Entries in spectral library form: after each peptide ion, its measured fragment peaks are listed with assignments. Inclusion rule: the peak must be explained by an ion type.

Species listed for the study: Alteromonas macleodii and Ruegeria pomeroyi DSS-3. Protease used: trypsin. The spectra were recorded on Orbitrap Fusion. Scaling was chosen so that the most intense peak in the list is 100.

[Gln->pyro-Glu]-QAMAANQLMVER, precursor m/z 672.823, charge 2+
158.092 2 y_1-NH3
175.090 3 internal-AM-CO
175.119 24 y_1
183.076 1 b_2
186.087 2 internal-AN
203.084 4 internal-AM
229.117 2 internal-VE
242.150 2 internal-QL
243.108 7 internal-NQ
245.132 1 internal-LM
257.123 3 internal-AAN
274.121 2 internal-AMA
286.121 3 a_3
286.150 2 y_2-H2O
287.134 4 y_2-NH3
304.161 22 y_2
314.116 100 b_3
356.195 5 internal-NQL
357.158 14 a_4
385.152 50 b_4
386.203 2 y_3-NH3
403.229 26 y_3
427.232 2 internal-ANQL
456.190 13 b_5
487.233 2 internal-NQLM
517.243 2 y_4-NH3
534.270 37 y_4
570.233 3 b_6
647.353 30 y_5
681.265 3 b_7-NH3
698.291 12 b_7
757.402 2 y_6-H2O
758.386 7 y_6-NH3
775.411 20 y_6
794.349 2 b_8-NH3
811.376 7 b_8
872.428 10 y_7-NH3
889.454 55 y_7
943.465 10 y_8-NH3
960.491 41 y_8
1014.503 4 y_9-NH3
1031.528 12 y_9
Confidence: 0.99

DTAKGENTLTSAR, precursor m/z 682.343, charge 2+
158.092 1 y_1-NH3
175.119 10 y_1
189.087 6 a_2
199.071 19 b_2-H2O
200.139 18 internal-AK
217.081 9 b_2
246.156 1 y_2
270.108 14 b_3-H2O
288.120 1 b_3
316.164 1 y_3-NH3
333.188 5 y_3
417.209 1 y_4-NH3
434.236 9 y_4
455.225 3 b_5-H2O
473.233 3 b_5
530.276 5 y_10-NH3²⁺
538.788 27 y_10²⁺
547.320 7 y_5
565.796 2 y_11-NH3²⁺
574.304 11 y_11²⁺
584.265 1 b_6-H2O
624.833 7 y_12²⁺
648.365 7 y_6
673.337 11 prec-H2O²⁺
673.836 11 prec-NH3²⁺
745.384 3 y_7-NH3
762.407 13 y_7
891.450 13 y_8
930.460 4 b_9
948.473 100 y_9
1076.569 15 y_10
1147.612 5 y_11
Confidence: 0.99

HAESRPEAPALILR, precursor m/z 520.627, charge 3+
158.092 10 y_1-NH3
169.097 7 internal-AP
173.092 6 internal-AE-CO
175.119 54 y_1
181.109 25 a_2
199.107 6 internal-PE-CO
201.088 7 internal-AE
209.104 40 b_2
227.102 8 internal-PE
271.176 9 y_2-NH3
291.143 8 b_5²⁺
320.134 8 b_3-H2O
404.190 6 b_7²⁺
444.221 8 internal-AESR
514.371 5 y_4
523.754 14 b_10²⁺
564.250 6 b_5-NH3
580.298 16 b_11²⁺
585.409 7 y_5
611.866 34 y_11²⁺
667.385 6 y_12-H2O²⁺
676.387 46 y_12²⁺
682.462 22 y_6
711.906 100 y_13²⁺
753.497 15 y_7
979.593 28 y_9
Confidence: 0.99

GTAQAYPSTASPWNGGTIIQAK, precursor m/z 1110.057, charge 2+
159.076 3 b_2
200.103 21 internal-AQ
212.103 10 b_3-H2O
218.150 8 y_2
230.113 5 b_3
271.139 11 internal-AQA
283.141 9 internal-TAQ-H2O
301.151 7 internal-TAQ
328.196 3 y_3-H2O
329.182 8 y_3-NH3
340.161 7 b_4-H2O
341.146 3 b_4-NH3
346.208 8 y_3
358.171 8 b_4
363.165 5 internal-QAY
411.198 7 b_5-H2O
412.183 10 b_5-NH3
429.209 13 b_5
459.292 12 y_4
564.275 6 a_6
574.262 16 b_6-H2O
592.271 14 b_6
787.464 15 y_8
814.423 7 y_16²⁺
895.960 3 y_17²⁺
901.509 9 y_9
1087.581 3 y_10
1184.641 41 y_11
1271.673 24 y_12
1342.712 13 y_13
1443.762 7 y_14
1530.790 6 y_15
1609.827 13 y_16-H2O
1627.842 100 y_16
1790.904 11 y_17
Confidence: 0.99

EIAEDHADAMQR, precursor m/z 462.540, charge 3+
175.119 72 y_1
215.139 64 a_2
225.123 12 b_2-H2O
286.150 15 y_2-NH3
303.177 19 y_2
324.128 12 internal-DHA
364.125 19 internal-EDH-H2O
382.134 12 internal-EDH
414.692 59 y_7²⁺
434.218 18 y_3
453.171 16 internal-AEDH
472.207 39 y_8²⁺
505.255 69 y_4
527.722 39 y_9-H2O²⁺
536.728 14 y_9²⁺
572.246 64 y_10²⁺
620.281 71 y_5
691.318 100 y_6
828.371 15 y_7
943.407 13 y_8
Confidence: 0.99